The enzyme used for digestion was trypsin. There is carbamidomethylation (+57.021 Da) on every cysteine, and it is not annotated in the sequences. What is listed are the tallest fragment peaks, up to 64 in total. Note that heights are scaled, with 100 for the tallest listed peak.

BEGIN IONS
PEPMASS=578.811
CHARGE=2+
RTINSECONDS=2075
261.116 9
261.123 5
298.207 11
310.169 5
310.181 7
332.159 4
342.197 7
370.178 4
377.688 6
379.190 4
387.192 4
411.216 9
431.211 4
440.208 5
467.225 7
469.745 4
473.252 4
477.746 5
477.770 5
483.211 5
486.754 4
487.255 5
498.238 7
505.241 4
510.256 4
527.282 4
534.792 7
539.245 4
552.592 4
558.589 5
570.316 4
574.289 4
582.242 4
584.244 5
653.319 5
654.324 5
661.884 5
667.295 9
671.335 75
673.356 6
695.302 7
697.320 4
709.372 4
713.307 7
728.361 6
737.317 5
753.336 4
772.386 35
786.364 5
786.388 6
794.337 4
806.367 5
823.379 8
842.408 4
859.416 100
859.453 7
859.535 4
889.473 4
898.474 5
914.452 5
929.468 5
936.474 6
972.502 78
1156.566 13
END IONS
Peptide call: AILSTPYTYK (secure)
Modifications: none | Formula: C55H85N11O16 | Calculated mass: 1155.6176 Da | Explained intensity: 59% | Backbone bonds with an ion: 7 of 9 | Measured neutral mass: 1155.607 Da | Residues the ladder does not order: A1-I2, Y9-K10
Identified fragments: internal-PY 261.123, b3 298.207, y2 310.181, y6-H2O(2+) 377.688, y3 411.216, y8-H2O(2+) 477.746, y8(2+) 486.754, y8(2+) iso1 487.255, y9-NH3(2+) 534.792, y4 574.289, y5-H2O 653.319, y5-NH3 654.324, y5 671.335, y6 772.386, y7-NH3 842.408, y7 859.416, y8 972.502